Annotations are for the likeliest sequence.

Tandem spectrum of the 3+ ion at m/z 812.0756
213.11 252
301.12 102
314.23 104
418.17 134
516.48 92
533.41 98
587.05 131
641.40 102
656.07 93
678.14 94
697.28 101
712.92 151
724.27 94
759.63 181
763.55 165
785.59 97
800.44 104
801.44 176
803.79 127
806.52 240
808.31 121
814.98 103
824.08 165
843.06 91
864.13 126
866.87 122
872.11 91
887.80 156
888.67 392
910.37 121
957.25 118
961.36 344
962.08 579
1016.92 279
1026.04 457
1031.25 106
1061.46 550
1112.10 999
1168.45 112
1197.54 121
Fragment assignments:
418.17: y4
533.41: y5 +N[Deamidated]
724.27: y13²⁺
759.63: y14²⁺ +A
887.80: y16²⁺ +EQ
641.40: y17³⁺ +F
1061.46: y19²⁺ +AQ
1168.45: y21²⁺ +LT
213.11: b2 +VL
314.23: b3 +T
961.36: y9 or y17²⁺
Best match: VLTAQFEQAEERADIAEN[Deamidated]ALSK
Assignment confidence: moderate, 80%
Could also be: none of these, very weak, 20%
Observed mass: 2433.205 Da

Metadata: Organism of origin: Caenorhabditis elegans. Young adult worms homogenized in NP-40 lysis buffer, Benzonase-treated; insoluble pellet washed, amyloids recovered in water washes and salted out with 200 mM NaCl; trypsin and chymotrypsin digestion; Orbitrap Fusion Lumos LC-MS/MS. The sample: strain: N2; genotype: wild type; material: whole worms; time: young adult; extract: amyloid enrichment (water-recovered, NaCl-precipitated insoluble fraction). The proteins had been digested by trypsin. MS2 spectra: HCD, acquired on Orbitrap Fusion Lumos. MS2 resolution: low (0.5 m/z tolerance).